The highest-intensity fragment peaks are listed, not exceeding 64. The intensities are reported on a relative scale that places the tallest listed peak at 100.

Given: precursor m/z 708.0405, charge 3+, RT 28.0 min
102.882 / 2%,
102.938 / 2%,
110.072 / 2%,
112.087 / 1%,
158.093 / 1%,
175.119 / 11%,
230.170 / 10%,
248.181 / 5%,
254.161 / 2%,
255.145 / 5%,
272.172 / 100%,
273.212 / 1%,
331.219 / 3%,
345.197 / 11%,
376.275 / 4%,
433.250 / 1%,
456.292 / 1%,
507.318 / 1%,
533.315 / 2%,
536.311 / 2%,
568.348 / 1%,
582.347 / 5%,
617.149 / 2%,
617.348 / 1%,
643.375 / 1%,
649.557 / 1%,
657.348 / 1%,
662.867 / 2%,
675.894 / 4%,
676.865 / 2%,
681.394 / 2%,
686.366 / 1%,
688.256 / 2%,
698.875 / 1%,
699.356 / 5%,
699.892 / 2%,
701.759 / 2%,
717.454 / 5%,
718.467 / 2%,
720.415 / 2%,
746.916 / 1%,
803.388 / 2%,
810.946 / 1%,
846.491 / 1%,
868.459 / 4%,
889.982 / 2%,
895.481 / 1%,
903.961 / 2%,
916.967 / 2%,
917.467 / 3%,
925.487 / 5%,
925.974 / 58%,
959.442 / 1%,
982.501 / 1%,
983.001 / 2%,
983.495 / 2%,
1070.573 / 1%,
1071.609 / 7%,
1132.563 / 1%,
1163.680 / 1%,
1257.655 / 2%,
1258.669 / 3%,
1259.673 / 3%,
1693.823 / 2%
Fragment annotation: 175.119 y1, 272.172 y2, 331.219 b1, 533.315 b3, 1163.680 b6, 582.347 b6(2+), 681.394 b8(2+), 746.916 b9(2+), 810.946 b10(2+), 868.459 b11(2+), 925.974 b12(2+), 158.093 y1-17, 254.161 y2-18, 255.145 y2-17, 916.967 b12-18(2+), 917.467 b12-17(2+), 112.087 immonium R-17, 230.170 cleaved tag
Assignment: [+229.1629]-TTTWSK[+229.1629]PTMQDDPR
Match probability: 99%
Also possible: none
Chemical formula: C86[13C]8H150N22[15N]2O29S
Calculated mass: 2121.0930 Da
Error: +3.1 ppm
Share of listed intensity explained: 66%
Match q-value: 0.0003
Neutral mass: 2121.100 Da
Order not shown by the fragments: W4-K6, P7-T8

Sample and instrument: This one is from Rattus norvegicus. Sample conditions: material: adenohypophysis; multiplexed conditions: negative control and GnRH (gonadorelin) treated. Enzyme: trypsin. Fragmentation by HCD; spectra measured on Q Exactive HF.